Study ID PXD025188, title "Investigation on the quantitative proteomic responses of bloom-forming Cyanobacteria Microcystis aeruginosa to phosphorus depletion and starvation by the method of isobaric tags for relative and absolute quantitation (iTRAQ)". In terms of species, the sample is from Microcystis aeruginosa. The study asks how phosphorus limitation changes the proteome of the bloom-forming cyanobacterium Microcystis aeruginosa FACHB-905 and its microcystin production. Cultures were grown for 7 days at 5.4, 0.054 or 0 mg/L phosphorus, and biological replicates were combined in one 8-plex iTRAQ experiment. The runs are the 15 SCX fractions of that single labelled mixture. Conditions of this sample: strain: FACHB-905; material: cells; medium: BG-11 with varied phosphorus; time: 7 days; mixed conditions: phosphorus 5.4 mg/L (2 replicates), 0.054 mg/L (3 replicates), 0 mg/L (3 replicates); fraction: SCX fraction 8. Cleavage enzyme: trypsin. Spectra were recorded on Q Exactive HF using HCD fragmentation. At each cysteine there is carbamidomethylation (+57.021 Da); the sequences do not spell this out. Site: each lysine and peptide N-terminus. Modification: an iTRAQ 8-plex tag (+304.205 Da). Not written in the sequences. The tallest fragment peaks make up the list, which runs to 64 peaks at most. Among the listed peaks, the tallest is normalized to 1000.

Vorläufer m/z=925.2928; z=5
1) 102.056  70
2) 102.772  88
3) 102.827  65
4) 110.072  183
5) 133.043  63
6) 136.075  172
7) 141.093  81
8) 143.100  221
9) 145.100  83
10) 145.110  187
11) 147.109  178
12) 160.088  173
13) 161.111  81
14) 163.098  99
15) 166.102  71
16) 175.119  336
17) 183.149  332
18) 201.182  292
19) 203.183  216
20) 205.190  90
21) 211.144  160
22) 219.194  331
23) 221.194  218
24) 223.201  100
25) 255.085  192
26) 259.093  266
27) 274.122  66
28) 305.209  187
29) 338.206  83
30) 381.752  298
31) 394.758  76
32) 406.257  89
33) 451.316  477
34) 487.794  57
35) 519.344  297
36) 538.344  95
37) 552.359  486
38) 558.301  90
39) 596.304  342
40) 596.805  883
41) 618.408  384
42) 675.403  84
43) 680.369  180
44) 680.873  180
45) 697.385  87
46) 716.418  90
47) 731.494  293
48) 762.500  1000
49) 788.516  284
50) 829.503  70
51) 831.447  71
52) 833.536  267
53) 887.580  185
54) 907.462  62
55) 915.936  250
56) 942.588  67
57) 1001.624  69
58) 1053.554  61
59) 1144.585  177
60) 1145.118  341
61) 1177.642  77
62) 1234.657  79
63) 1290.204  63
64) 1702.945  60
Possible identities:
1. TIVLGVNDNEYDPAKDLIVSNASCTTNCLAPITK selected as M+3 - 0.55
2. TIVLGVNDNEYDPAKDLIVSN[+0.9840]ASCTTNCLAPITK selected as M+2 - 0.20
3. TIVLGVNDNEYDPAKDLIVSNASCTTN[+0.9840]CLAPITK selected as M+2 - 0.15
The extra dalton could be deamidation or an isotope peak.
Protein: Glyceraldehyde-3-phosphate dehydrogenase (MAE_34890, B0JMM6)
Protein positions: 132-165
Organism: Microcystis aeruginosa
Fragment assignments, assuming the first:
1) 102.056  70 imm. E
2) 102.772  88 ?
3) 102.827  65 ?
4) 110.072  183 ?
5) 133.043  63 imm. C(cam)
6) 136.075  172 imm. Y
7) 141.093  81 ?
8) 143.100  221 ?
9) 145.100  83 ?
10) 145.110  187 ?
11) 147.109  178 ?
12) 160.088  173 ?
13) 161.111  81 ?
14) 163.098  99 ?
15) 166.102  71 ?
16) 175.119  336 ?
17) 183.149  332 ?
18) 201.182  292 ?
19) 203.183  216 ?
20) 205.190  90 ?
21) 211.144  160 ?
22) 219.194  331 ?
23) 221.194  218 ?
24) 223.201  100 ?
25) 255.085  192 ?
26) 259.093  266 ?
27) 274.122  66 ?
28) 305.209  187 intact tag
29) 338.206  83 ?
30) 381.752  298 y4^2+
31) 394.758  76 ?
32) 406.257  89 b1
33) 451.316  477 y1
34) 487.794  57 ?
35) 519.344  297 b2
36) 538.344  95 ?
37) 552.359  486 y2
38) 558.301  90 ?
39) 596.304  342 ?
40) 596.805  883 ?
41) 618.408  384 b3
42) 675.403  84 ?
43) 680.369  180 ?
44) 680.873  180 ?
45) 697.385  87 ?
46) 716.418  90 int(DPAK)
47) 731.494  293 b4
48) 762.500  1000 y4
49) 788.516  284 b5
50) 829.503  70 int(PAKDL)
51) 831.447  71 ?
52) 833.536  267 y5
53) 887.580  185 b6
54) 907.462  62 ?
55) 915.936  250 ?
56) 942.588  67 int(PAKDLI)
57) 1001.624  69 b7
58) 1053.554  61 ?
59) 1144.585  177 ?
60) 1145.118  341 ?
61) 1177.642  77 ?
62) 1234.657  79 ?
63) 1290.204  63 b18^2+
64) 1702.945  60 ?